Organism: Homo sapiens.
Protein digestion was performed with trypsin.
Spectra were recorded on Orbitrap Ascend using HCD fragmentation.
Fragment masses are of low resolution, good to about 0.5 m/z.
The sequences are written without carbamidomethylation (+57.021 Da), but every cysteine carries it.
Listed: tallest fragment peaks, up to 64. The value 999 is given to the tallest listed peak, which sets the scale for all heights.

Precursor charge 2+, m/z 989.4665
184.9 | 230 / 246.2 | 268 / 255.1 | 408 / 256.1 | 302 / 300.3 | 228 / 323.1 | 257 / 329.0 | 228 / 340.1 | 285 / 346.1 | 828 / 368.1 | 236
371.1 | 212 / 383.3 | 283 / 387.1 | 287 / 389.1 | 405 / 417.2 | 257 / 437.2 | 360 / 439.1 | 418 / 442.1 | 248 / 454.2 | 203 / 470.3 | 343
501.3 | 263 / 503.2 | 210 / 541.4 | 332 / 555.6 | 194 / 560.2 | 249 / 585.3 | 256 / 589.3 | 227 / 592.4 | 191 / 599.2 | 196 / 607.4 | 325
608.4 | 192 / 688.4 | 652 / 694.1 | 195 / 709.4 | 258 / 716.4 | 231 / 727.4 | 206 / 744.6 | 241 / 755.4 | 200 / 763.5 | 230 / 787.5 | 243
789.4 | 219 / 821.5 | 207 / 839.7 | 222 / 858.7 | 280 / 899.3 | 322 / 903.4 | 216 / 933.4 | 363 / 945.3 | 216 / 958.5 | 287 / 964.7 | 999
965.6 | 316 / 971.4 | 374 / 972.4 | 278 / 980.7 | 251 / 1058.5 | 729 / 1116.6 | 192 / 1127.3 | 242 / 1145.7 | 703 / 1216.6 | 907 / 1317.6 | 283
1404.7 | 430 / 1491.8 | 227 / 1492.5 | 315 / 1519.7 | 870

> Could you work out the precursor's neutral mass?
Evaluating 2 × (m/z − 1.00728) gives 1976.918 Da.

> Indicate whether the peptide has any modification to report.
Yes. What should be reported: a heavy SILAC label on K19.

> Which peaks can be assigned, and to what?
383.3 is y3 +EVK[+8.0142]; 470.3 is y4 +S; 541.4 is y5 +A; 688.4 is y6 +F; 787.5 is y7 +V; 1058.5 is y10 +AEA; 1145.7 is y11 +S; 1216.6 is y12 +A; 1317.6 is y13 +T; 1404.7 is y14 +S; 1519.7 is y15 +D; 346.1 is b3 +ANC; 329.0 is b3-NH3; 442.1 is b4-NH3; 903.4 is b9-NH3; 980.7 is p-H2O++

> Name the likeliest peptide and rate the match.
ANCIDSTASAEAVFASEVK[+8.0142], confident, 99%